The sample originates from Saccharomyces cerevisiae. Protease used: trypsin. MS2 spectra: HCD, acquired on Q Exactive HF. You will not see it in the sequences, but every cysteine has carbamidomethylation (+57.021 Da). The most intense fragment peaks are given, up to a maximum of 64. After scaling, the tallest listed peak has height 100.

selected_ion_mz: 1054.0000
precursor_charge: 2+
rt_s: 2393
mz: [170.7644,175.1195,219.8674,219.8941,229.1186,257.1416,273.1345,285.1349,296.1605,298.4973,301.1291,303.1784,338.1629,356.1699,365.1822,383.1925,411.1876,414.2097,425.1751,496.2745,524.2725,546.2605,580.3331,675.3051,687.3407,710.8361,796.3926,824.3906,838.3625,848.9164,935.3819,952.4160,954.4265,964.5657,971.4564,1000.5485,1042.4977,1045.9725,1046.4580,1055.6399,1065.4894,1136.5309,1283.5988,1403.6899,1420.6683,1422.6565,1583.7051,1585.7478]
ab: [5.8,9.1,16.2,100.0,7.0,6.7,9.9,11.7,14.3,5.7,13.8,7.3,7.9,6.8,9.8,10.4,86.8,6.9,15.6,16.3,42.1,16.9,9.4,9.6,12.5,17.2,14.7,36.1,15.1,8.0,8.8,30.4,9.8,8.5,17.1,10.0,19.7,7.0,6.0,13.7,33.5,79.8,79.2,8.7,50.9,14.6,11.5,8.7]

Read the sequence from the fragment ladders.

A precursor at m/z 1054.0000 with charge 2+ means a neutral mass of 2105.985 Da.

y ladder (C-terminus first), start = water + proton (19.018):
y1 175.1195: +156.1017 = R
y ion 303.1784: +128.0589 = maybe Q, or A + G; order not shown
y ion 546.2605: +243.0821 = maybe D + Q, or E + N, or G + W; order not shown
y ion 675.3051: +129.0446 = E
y ion 838.3625: +163.0574 = Y
y ion 952.4160: +114.0535 = N
y ion 1065.4894: +113.0734 = L/I
y ion 1136.5309: +71.0415 = A
y ion 1283.5988: +147.0679 = F
y ion 1420.6683: +137.0695 = H
Taking the last y ion from MH+ leaves 686.32 = residues left unassigned

From a start of one proton (1.007), the b ions read from the N-terminal end:
b ion 296.1605: +295.1532 = residues left unassigned
b ion 411.1876: +115.0271 = D
b ion 524.2725: +113.0849 = L/I
b ion 687.3407: +163.0682 = Y
b ion 824.3906: +137.0499 = H
b ion 971.4564: +147.0658 = F
b ion 1042.4977: +71.0413 = A

So far the sequence reads {295.1532}DLYHFALNYE{243.0821}{128.0589}R, with masses in place of the unread parts. Any L could be I.

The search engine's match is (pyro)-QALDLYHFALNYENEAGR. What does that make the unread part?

The gap of 295.1532 is (pyro)-QAL, calculated 295.153.
The gap of 243.0821 is NE, calculated 243.086.
The gap of 128.0589 is AG, calculated 128.059.
The peptide's calculated mass is 2105.981 Da.

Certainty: confident
Ion assignments: 411.1876: b_4 | 1136.5309: y_10 | 1283.5988: y_11 | 1420.6683: y_12 | 524.2725: b_5 | 824.3906: b_7 | 1065.4894: y_9 | 952.4160: y_8 | 1042.4977: b_9 | 710.8361: y_12^2 | 971.4564: b_8 | 546.2605: y_5 | 496.2745: a_5 | 838.3625: y_7 | 296.1605: b_3 | 301.1291: internal YH | 687.3407: b_6 | 285.1349: internal HF | 1583.7051: y_13 | 383.1925: a_4 | 273.1345: internal YH-CO | 954.4265: b_8-NH3 | 675.3051: y_6 | 175.1195: y_1 | 935.3819: y_8-NH3 | 848.9164: y_14^2 | 303.1784: y_3 | 229.1186: internal LD | 414.2097: y_4-H2O | 356.1699: internal HFA | 257.1416: internal HF-CO